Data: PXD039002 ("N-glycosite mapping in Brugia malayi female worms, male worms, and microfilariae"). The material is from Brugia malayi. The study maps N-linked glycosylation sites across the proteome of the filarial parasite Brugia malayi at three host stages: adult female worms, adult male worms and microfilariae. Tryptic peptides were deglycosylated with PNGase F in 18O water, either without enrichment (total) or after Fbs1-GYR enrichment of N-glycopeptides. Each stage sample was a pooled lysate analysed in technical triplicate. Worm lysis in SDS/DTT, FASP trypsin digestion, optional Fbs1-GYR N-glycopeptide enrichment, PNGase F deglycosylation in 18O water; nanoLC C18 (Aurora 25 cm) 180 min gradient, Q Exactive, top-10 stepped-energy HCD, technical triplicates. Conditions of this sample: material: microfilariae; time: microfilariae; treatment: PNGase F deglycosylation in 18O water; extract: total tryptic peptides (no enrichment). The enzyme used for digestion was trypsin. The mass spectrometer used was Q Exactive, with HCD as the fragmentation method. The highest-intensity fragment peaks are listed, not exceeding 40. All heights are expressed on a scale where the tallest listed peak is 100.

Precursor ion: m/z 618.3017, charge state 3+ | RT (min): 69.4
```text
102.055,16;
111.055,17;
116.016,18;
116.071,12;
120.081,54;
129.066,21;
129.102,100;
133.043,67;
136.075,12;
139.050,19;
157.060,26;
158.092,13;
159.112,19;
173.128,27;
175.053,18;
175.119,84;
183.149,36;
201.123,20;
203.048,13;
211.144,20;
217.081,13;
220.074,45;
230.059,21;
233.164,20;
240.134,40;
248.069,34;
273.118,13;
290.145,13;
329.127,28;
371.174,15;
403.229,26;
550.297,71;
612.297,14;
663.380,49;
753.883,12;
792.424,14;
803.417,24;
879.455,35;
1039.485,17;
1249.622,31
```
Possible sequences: {"C[+57.0215]SVEKPLC[+57.0215]SEIFLDR": "99%"}
Molecular formula: C79H129N21O26S2
Backbone bonds with an ion: 11 of 14
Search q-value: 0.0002
Order taken from the database: C1-S2, E4-K5, P6-L7
Fragment annotation: 175.119 -> y1 | 290.145 -> y2 | 403.229 -> y3 | 550.297 -> y4 | 663.380 -> y5 | 792.424 -> y6 | 879.455 -> y7 | 1039.485 -> y8 | 1249.622 -> y10 | 753.883 -> y12^2 | 803.417 -> y13^2 | 248.069 -> b2 | 158.092 -> y1-17 | 273.118 -> y2-17 | 230.059 -> b2-18 | 329.127 -> b3-18 | 133.043 -> a1 | 220.074 -> a2 | 612.297 -> precursor-18^3 | 183.149 -> PL-28 internal | 211.144 -> PL internal | 217.081 -> SE internal | 371.174 -> PLC[+57.0215] internal | 102.055 -> imm E | 120.081 -> imm F